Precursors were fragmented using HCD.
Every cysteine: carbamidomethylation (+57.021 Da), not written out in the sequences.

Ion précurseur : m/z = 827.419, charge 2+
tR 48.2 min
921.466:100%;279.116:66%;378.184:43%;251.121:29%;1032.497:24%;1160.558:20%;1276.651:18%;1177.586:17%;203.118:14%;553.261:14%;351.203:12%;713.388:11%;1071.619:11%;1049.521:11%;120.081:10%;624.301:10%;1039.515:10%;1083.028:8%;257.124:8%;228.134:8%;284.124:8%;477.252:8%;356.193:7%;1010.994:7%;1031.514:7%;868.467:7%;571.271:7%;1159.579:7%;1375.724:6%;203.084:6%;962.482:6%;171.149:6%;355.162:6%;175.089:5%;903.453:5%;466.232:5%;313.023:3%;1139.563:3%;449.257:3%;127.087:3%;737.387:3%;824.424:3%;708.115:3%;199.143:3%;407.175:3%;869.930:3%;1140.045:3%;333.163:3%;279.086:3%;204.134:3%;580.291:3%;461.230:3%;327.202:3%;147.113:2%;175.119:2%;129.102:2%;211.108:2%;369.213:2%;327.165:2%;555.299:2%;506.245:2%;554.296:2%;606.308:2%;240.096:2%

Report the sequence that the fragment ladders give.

The neutral mass of the precursor (m/z 827.419, 2+) is 1652.823 Da.

y series read C-terminus first; origin at water plus a proton (19.018):
y1 147.113: +128.095 = K
y2 204.134: +57.021 = G
y3 351.203: +147.069 = F
y4 466.232: +115.029 = D
y5 553.261: +87.029 = S
y6 624.301: +71.040 = A
y7 737.387: +113.086 = L/I
y8 824.424: +87.037 = S
y9 921.466: +97.042 = P
y10 1049.521: +128.055 = Q
y11 1177.586: +128.065 = Q
y12 1276.651: +99.065 = V
y13 1375.724: +99.073 = V
From the last y ion up to MH+: 278.11 = a gap that fits D + Y, or F + M (order open)

b ladder from the N-terminus, baseline proton = 1.007:
b2 279.116: +278.109 = a gap that fits D + Y, or F + M (order open)
b3 378.184: +99.068 = V
b4 477.252: +99.068 = V

Result: <gap 278.109>VVQQPSLASDFGK, incomplete where a mass is shown. Any L could be I.

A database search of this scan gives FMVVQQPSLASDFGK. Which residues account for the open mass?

FM accounts for the 278.109 gap (calc. 278.109).
Whole peptide: calculated 1652.823 Da, measured 1652.823.

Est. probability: 0.99
Ions assigned: y1 = 147.11, y2 = 204.13, y3 = 351.20, y4 = 466.23, y5 = 553.26, y6 = 624.30, y7 = 737.39, y8 = 824.42, y9 = 921.47, y9++ = 461.23, y10 = 1049.52, y11 = 1177.59, y12 = 1276.65, y13 = 1375.72, b2 = 279.12, b3 = 378.18, b4 = 477.25, y1-H2O = 129.10, y9-H2O = 903.45, y10-H2O = 1031.51, y10-NH3 = 1032.50, y11-H2O = 1159.58, y11-NH3 = 1160.56, y11-H2O++ = 580.29, a2 = 251.12, a4 = 449.26, VV-CO internal = 171.15, VV internal = 199.14, VQ internal = 228.13, QQ internal = 257.12, VVQ internal = 327.20, VQQ internal = 356.19, PSLA internal = 369.21, PSLASD internal = 571.27, imm(F) = 120.08